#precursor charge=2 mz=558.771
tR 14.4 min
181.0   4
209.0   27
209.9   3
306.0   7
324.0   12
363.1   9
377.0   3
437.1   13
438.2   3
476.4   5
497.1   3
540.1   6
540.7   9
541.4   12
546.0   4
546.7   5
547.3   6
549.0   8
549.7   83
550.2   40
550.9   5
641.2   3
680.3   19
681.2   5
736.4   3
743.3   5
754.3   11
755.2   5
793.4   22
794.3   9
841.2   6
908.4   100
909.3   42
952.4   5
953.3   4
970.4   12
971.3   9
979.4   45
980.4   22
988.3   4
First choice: HADICTLSEK (very high)
Elemental formula: C46H77N13O17S
Monoisotopic mass: 1115.5281 Da
Intensity explained: 82%
Bond coverage: 9 of 9
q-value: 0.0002
Protein match: Albumin (ALB, P02768)
Protein positions: 534-543
Neutral mass: 1115.527 Da
Fragment matches: 181.0 is a2 | 209.0 is b2 | 306.0 is b3-H2O | 324.0 is b3 | 363.1 is y3 | 437.1 is b4 | 438.2 is b4+i | 476.4 is y4 | 540.1 is b5 | 549.7 is precursor-H2O²⁺ | 641.2 is b6 | 680.3 is y6 | 681.2 is y6+i | 736.4 is b7-H2O | 754.3 is b7 | 755.2 is b7+i | 793.4 is y7 | 794.3 is y7+i | 841.2 is b8 | 908.4 is y8 | 909.3 is y8+i | 952.4 is b9-H2O | 953.3 is b9-H2O+i | 970.4 is b9 | 971.3 is b9+i | 979.4 is y9 | 980.4 is y9+i

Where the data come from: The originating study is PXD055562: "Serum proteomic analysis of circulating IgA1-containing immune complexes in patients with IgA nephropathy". The sample was prepared from Homo sapiens. Recorded for this sample: material: blood serum; extract: monomeric IgA1 fraction. Proteins were digested with trypsin. Run on LTQ Orbitrap Velos. The fragment scans are low resolution (about ±0.5 m/z).